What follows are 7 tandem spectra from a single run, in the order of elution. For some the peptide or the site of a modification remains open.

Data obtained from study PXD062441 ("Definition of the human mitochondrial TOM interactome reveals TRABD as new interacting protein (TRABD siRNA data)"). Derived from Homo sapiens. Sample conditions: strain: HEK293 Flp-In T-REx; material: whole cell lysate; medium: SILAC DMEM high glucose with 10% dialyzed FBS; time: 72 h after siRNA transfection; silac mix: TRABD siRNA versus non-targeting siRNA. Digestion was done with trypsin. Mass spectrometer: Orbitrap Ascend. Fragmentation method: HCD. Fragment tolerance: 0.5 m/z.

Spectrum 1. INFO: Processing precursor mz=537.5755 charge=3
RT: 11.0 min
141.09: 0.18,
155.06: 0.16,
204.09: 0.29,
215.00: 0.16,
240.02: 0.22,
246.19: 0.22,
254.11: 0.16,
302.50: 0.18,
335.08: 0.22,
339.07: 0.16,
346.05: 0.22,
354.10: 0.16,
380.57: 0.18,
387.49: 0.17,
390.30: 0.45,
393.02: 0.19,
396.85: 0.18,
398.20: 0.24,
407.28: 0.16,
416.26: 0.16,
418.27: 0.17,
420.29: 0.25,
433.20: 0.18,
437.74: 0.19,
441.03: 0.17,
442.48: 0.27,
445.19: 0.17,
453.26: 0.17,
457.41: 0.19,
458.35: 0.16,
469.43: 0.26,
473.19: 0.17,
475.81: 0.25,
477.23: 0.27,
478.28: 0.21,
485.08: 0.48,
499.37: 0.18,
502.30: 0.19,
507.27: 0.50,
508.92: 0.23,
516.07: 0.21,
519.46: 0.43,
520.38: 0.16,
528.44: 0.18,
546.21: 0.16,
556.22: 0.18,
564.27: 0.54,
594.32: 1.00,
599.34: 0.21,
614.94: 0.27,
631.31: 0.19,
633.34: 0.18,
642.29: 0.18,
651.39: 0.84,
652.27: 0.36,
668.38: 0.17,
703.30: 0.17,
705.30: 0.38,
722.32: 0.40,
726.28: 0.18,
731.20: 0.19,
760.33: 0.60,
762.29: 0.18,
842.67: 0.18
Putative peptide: [Carbamidomethyl]-NDKSEEEQSSSSVK
How sure: likely
Marked peaks:
246.19,y(2)
420.29,y(4)
507.27,y(5)
594.32,y(6)
722.32,y(7)
502.30,b(4)
631.31,b(5)
760.33,b(6)
445.19,b(7)^2+
398.20,b(3)-NH3

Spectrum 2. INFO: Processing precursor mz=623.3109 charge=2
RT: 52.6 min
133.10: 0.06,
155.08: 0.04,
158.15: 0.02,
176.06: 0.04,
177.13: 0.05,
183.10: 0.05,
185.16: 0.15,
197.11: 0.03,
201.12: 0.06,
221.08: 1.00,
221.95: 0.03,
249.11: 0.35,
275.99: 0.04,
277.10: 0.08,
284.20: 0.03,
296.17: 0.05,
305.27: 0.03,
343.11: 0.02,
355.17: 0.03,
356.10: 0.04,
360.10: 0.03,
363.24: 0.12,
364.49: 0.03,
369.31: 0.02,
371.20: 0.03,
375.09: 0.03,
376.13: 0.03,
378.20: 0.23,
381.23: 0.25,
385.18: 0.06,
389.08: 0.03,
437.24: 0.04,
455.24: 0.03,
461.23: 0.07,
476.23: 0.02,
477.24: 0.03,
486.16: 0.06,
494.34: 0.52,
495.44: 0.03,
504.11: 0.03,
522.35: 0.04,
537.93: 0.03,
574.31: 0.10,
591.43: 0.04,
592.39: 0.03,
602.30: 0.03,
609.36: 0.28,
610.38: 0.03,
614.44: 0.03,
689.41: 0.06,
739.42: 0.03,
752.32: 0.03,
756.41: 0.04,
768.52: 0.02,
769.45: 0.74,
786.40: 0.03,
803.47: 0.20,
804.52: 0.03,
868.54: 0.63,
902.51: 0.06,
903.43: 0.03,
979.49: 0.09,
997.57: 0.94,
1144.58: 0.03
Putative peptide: TFEVC[Carbamidomethyl]DLPVR[Label:13C(6)15N(4)]
How sure: confident
Modified residues: carbamidomethylation on C5 and a heavy SILAC label on R10; Calculated monoisotopic mass: 1244.6099 Da; Intensity explained: 76%; Order not fixed by the main ion series: none
Marked peaks:
185.16,y(1)
284.20,y(2)
381.23,y(3)
494.34,y(4)
609.36,y(5)
305.27,y(5)^2+
769.45,y(6)
385.18,y(6)^2+
868.54,y(7)
997.57,y(8)
1144.58,y(9)
249.11,b(2)
378.20,b(3)
477.24,b(4)
752.32,b(6)
363.24,y(3)-H2O
591.43,y(5)-H2O
979.49,y(8)-H2O
360.10,b(3)-H2O
221.08,a(2)
614.44,precursor-H2O^2+
495.44,y(4) isotope
610.38,y(5) isotope

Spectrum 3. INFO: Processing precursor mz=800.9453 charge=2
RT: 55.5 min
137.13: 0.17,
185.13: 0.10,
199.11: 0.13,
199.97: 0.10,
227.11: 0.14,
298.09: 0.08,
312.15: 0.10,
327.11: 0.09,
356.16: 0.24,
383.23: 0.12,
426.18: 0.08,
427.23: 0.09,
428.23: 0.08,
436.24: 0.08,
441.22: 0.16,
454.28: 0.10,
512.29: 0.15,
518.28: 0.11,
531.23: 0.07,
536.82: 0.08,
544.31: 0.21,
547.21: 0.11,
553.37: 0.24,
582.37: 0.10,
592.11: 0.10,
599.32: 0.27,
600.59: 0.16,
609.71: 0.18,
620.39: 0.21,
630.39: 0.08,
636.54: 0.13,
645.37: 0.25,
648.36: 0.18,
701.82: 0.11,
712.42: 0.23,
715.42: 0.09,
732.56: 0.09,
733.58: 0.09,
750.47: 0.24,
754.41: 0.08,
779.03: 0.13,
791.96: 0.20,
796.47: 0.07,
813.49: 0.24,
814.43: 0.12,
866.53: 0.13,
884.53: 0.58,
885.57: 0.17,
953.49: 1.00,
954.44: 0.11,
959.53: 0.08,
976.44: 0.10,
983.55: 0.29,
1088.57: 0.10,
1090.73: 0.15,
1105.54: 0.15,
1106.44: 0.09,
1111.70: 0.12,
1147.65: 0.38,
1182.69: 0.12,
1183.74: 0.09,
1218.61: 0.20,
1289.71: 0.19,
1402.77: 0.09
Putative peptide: TPIAAGHPSMNLLLR[Label:13C(6)15N(4)]
How sure: confident
Modified residues: a heavy SILAC label on R15; Calculated monoisotopic mass: 1599.8795 Da; Intensity explained: 41%; Order not fixed by the main ion series: P8-L13
Marked peaks:
185.13,y(1)
298.09,y(2)
953.49,y(8)
1090.73,y(9)
1147.65,y(10)
1218.61,y(11)
1289.71,y(12)
645.37,y(12)^2+
1402.77,y(13)
701.82,y(13)^2+
750.47,y(14)^2+
199.11,b(2)
312.15,b(3)
383.23,b(4)
454.28,b(5)
648.36,b(7)
536.82,y(9)-H2O^2+
436.24,b(5)-H2O
630.39,b(7)-H2O
426.18,a(5)
620.39,y(5)-H2O or a(7)
791.96,precursor-H2O^2+
954.44,y(8) isotope

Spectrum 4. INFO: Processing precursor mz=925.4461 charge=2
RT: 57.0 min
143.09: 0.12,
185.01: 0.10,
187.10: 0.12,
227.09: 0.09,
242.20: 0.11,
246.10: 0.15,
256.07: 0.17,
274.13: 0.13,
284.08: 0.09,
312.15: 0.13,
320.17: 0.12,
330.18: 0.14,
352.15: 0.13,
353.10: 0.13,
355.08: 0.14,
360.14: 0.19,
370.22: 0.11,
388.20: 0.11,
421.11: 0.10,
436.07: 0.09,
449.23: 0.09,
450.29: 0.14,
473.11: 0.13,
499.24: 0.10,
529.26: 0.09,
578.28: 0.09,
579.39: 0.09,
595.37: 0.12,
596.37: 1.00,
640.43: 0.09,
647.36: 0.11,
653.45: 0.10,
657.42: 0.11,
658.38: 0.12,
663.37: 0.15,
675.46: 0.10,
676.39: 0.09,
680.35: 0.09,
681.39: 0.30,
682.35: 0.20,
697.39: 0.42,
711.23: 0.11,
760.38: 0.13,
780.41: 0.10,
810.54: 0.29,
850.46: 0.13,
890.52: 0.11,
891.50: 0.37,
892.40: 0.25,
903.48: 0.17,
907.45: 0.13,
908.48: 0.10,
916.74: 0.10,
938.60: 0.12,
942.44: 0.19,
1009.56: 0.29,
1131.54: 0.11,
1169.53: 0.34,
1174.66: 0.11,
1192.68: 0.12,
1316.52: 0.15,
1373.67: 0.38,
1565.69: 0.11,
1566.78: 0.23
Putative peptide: LTDFGFC[Carbamidomethyl]AQITPEQSK[Label:13C(6)15N(2)]
How sure: confident
Modified residues: carbamidomethylation on C7 and a heavy SILAC label on K16; Calculated monoisotopic mass: 1848.8807 Da; Intensity explained: 45%; Order not fixed by the main ion series: L1-D3, S15-K16
Marked peaks:
242.20,y(2)
370.22,y(3)
499.24,y(4)
596.37,y(5)
697.39,y(6)
810.54,y(7)
938.60,y(8)
1009.56,y(9)
1169.53,y(10)
1316.52,y(11)
1373.67,y(12)
330.18,b(3)
681.39,b(6)
578.28,y(5)-H2O
579.39,y(5)-NH3
680.35,y(6)-NH3
312.15,b(3)-H2O
663.37,b(6)-H2O
187.10,a(2)
449.23,a(4)
916.74,precursor-H2O^2+

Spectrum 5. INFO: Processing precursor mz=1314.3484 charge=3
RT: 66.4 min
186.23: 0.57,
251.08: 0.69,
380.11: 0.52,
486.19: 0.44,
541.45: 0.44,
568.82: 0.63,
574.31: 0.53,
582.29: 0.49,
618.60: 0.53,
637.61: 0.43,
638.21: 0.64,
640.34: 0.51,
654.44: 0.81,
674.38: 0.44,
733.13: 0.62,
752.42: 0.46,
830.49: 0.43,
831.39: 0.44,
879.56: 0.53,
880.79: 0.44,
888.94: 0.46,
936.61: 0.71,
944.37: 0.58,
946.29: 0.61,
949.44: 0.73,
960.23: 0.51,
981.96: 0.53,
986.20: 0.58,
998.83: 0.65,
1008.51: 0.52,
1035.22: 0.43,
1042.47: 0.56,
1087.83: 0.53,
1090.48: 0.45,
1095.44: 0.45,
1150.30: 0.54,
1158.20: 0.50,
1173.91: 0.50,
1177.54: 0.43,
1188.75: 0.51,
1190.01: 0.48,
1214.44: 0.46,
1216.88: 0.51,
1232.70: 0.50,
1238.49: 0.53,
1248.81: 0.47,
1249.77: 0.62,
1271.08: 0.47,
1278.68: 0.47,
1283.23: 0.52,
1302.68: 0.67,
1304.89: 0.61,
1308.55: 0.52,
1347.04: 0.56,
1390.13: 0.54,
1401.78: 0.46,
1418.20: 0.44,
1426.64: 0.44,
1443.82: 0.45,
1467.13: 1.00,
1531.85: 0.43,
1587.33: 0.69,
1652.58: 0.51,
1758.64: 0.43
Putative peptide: LHEEEIQELQAQIQEQHVQIDVDVSK[Label:13C(6)15N(2)]PDLTAALR[Label:13C(6)15N(4)]
How sure: probable
Modified residues: a heavy SILAC label on K26 and a heavy SILAC label on R34; Calculated monoisotopic mass: 3940.0297 Da; Intensity explained: 27%; Order not fixed by the main ion series: L1-H2, I6-Q7, L9-Q10, A11-H17, V18-D23, S25-D28, T30-R34
Marked peaks:
541.45,y(5)
654.44,y(6)
1188.75,y(11)
1347.04,y(24)^2+
1467.13,y(26)^2+
1531.85,y(27)^2+
1652.58,y(29)^2+
251.08,b(2)
380.11,b(3)
638.21,b(5)
879.56,b(7)
1008.51,b(8)
1249.77,b(10)
1042.47,b(17)^2+
1426.64,b(24)^2+
1308.55,precursor-H2O^3+

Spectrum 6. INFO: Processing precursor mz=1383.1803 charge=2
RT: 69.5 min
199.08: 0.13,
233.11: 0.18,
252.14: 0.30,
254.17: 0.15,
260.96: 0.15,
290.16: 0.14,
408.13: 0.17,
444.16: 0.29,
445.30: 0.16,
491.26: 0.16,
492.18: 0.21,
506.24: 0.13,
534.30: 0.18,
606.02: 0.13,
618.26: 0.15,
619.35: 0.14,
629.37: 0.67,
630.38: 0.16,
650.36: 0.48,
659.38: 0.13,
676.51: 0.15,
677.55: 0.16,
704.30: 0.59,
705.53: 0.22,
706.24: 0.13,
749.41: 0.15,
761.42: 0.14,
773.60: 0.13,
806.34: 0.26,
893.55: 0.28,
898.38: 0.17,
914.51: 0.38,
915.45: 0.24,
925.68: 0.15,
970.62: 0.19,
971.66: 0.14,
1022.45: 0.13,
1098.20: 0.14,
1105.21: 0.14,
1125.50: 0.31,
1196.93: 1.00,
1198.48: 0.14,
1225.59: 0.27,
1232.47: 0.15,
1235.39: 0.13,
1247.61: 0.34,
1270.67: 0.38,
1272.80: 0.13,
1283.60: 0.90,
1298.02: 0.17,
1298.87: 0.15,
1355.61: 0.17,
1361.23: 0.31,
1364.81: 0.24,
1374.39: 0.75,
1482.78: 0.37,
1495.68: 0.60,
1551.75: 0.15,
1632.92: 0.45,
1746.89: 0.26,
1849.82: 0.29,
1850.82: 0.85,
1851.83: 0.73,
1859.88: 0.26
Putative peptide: [Carbamidomethyl]-LTTPTYGDLNHLVSATMSGVTTC[Carbamidomethyl]LR
How sure: possible
Could also be: LTTPTYGD[Carbamidomethyl]LNHLVSATMSGVTTC[Carbamidomethyl]LR - unlikely
Positional isomers that this scan does not fully resolve.
Marked peaks (top candidate):
650.36,y(5)
749.41,y(6)
806.34,y(7)
893.55,y(8)
1125.50,y(10)
1283.60,y(12)
1495.68,y(14)
1632.92,y(15)
1746.89,y(16)
1859.88,y(17)
1098.20,y(20)^2+
1247.61,y(23)^2+
1298.02,y(24)^2+
1270.67,b(11)
1482.78,b(13)
254.17,b(2)-H2O
773.60,b(7)-H2O
1551.75,b(14)-H2O
1196.93,y(22)^2+ or y(11)
1374.39,precursor-H2O^2+

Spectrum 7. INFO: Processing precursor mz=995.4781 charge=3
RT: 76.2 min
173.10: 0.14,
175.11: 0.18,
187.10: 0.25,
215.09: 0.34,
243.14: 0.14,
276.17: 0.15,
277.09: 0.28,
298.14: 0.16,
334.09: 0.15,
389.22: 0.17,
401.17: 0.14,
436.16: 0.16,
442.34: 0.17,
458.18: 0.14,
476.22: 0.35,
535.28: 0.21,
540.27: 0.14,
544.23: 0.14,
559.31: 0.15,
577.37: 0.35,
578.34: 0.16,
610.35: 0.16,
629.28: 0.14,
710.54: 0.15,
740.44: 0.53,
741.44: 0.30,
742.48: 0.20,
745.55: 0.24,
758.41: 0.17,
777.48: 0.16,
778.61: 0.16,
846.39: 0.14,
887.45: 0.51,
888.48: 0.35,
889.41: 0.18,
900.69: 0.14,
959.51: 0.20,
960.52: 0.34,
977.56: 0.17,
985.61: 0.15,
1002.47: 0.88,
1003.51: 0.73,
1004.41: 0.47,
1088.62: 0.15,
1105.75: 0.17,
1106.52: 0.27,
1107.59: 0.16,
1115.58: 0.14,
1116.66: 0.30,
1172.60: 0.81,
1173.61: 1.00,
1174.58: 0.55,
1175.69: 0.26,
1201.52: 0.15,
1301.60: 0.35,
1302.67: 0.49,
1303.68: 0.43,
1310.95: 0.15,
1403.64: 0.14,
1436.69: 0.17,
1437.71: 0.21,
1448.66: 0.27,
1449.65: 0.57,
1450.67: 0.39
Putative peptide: TLSSSTQ[Deamidated]ASIEIDSLYEGVDFYTSITR
How sure: likely
Marked peaks:
175.11,y(1)
276.17,y(2)
577.37,y(5)
740.44,y(6)
887.45,y(7)
1002.47,y(8)
1450.67,y(12)
215.09,b(2)
777.48,b(8)
977.56,b(10)
1106.52,b(11)
846.39,b(9)-H2O
959.51,b(10)-H2O
1201.52,b(12)-H2O
1403.64,b(14)-H2O
187.10,a(2)
389.22,y(3) or b(4)
458.18,b(5)-H2O or y(4)-H2O
476.22,b(5) or y(4)
559.31,y(5)-H2O or b(6)-H2O
578.34,y(5) isotope
741.44,y(6) isotope
888.48,y(7) isotope
1107.59,b(11) isotope